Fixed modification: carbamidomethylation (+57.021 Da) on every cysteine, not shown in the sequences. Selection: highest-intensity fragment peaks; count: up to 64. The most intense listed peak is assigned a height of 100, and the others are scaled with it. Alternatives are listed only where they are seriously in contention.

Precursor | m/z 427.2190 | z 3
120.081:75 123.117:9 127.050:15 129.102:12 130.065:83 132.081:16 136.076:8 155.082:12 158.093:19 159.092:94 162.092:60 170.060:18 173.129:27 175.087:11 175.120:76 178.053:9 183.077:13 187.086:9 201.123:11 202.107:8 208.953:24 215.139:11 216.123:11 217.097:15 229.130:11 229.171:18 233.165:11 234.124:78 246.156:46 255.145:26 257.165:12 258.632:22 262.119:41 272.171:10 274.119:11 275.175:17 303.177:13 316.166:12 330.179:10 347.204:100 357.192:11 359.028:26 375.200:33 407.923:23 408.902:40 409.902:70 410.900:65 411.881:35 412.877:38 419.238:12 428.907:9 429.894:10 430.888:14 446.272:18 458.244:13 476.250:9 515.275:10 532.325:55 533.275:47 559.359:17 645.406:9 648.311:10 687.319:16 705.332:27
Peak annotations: 120.081 = imm. F, 158.093 = y1-17, 159.092 = imm. W, 173.129 = int(TV-28), 175.120 = y1, 201.123 = int(TV), 215.139 = int(LT), 229.130 = y2-17, 234.124 = a2, 246.156 = y2, 258.632 = y4-17^2, 262.119 = b2, 330.179 = y3-17, 347.204 = y3, 357.192 = b3-18, 375.200 = b3, 458.244 = b4-18, 476.250 = b4, 515.275 = y4-18, 648.311 = y5, 687.319 = y6-18, 705.332 = y6
Sequence: NFLTVGDWTAR
Conf.: firm
Modified residues: none; Mass error: -0.4 ppm; Protein match: Dynein axonemal intermediate chain 2 (DNAI2, Q9GZS0); Species: Homo sapiens

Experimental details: Organism of origin: Homo sapiens. Experimental condition: material: ejaculated spermatozoa. Proteins were cut into peptides with trypsin. The technique used to fragment the peptides was HCD.